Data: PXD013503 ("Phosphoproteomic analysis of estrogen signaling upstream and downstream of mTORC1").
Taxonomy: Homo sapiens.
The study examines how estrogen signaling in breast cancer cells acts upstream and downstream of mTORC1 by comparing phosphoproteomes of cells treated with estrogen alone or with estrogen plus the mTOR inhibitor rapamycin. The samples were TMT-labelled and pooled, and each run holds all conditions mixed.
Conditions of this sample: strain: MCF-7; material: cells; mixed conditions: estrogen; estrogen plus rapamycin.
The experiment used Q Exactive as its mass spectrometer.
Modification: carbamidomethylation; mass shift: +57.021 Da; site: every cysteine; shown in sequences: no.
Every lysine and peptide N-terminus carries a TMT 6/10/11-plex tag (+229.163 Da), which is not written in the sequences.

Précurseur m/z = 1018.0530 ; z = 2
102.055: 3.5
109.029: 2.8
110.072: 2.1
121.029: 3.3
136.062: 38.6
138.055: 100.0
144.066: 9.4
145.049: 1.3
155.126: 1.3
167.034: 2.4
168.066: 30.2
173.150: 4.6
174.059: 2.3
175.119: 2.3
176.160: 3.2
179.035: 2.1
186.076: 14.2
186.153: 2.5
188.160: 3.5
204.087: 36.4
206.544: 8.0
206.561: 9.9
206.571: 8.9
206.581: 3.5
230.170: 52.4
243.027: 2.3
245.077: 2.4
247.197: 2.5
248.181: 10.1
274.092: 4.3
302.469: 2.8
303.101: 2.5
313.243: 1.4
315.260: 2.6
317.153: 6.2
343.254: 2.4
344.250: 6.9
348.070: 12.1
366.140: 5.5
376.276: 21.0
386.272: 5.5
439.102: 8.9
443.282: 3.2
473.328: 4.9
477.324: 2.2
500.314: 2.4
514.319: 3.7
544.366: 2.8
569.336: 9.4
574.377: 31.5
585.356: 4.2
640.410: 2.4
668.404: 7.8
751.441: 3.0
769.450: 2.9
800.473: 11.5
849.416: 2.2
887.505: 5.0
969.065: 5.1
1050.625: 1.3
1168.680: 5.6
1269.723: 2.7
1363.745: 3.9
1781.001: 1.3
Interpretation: RNS(+79.97)VTPLASPEPTK
Assignment confidence: 98%
Molecular formula: C80[13C]8H150N21[15N]2O29P
Calculated mass: 2034.0917 Da
Backbone bonds with an ion: 9 of 13
Source protein: 6-phosphofructo-2-kinase/fructose-2,6-bisphosphatase 3 (PFKFB3, Q16875)
Protein positions: 459-472
Precursor neutral mass: 2034.091 Da
Order not shown by the fragments: S3-V4, P6-A8, P10-E11
Fragment ions:
102.055: 3.5 = E immonium
109.029: 2.8 = unassigned
110.072: 2.1 = unassigned
121.029: 3.3 = unassigned
136.062: 38.6 = unassigned
138.055: 100.0 = unassigned
144.066: 9.4 = unassigned
145.049: 1.3 = unassigned
155.126: 1.3 = unassigned
167.034: 2.4 = unassigned
168.066: 30.2 = unassigned
173.150: 4.6 = unassigned
174.059: 2.3 = unassigned
175.119: 2.3 = unassigned
176.160: 3.2 = unassigned
179.035: 2.1 = unassigned
186.076: 14.2 = unassigned
186.153: 2.5 = unassigned
188.160: 3.5 = unassigned
204.087: 36.4 = unassigned
206.544: 8.0 = unassigned
206.561: 9.9 = unassigned
206.571: 8.9 = unassigned
206.581: 3.5 = unassigned
230.170: 52.4 = cleaved tag
243.027: 2.3 = unassigned
245.077: 2.4 = unassigned
247.197: 2.5 = unassigned
248.181: 10.1 = unassigned
274.092: 4.3 = unassigned
302.469: 2.8 = unassigned
303.101: 2.5 = unassigned
313.243: 1.4 = unassigned
315.260: 2.6 = unassigned
317.153: 6.2 = unassigned
343.254: 2.4 = unassigned
344.250: 6.9 = unassigned
348.070: 12.1 = unassigned
366.140: 5.5 = unassigned
376.276: 21.0 = y(1)
386.272: 5.5 = b(1)
439.102: 8.9 = unassigned
443.282: 3.2 = unassigned
473.328: 4.9 = unassigned
477.324: 2.2 = y(2)
500.314: 2.4 = b(2)
514.319: 3.7 = unassigned
544.366: 2.8 = unassigned
569.336: 9.4 = b(3)-H3PO4
574.377: 31.5 = y(3)
585.356: 4.2 = unassigned
640.410: 2.4 = unassigned
668.404: 7.8 = b(4)-H3PO4
751.441: 3.0 = unassigned
769.450: 2.9 = b(5)-H3PO4
800.473: 11.5 = y(5)
849.416: 2.2 = b(5)-H2O
887.505: 5.0 = y(6)
969.065: 5.1 = precursor-H3PO4^2+
1050.625: 1.3 = b(8)-H3PO4
1168.680: 5.6 = y(9)
1269.723: 2.7 = y(10)
1363.745: 3.9 = b(11)-H3PO4
1781.001: 1.3 = unassigned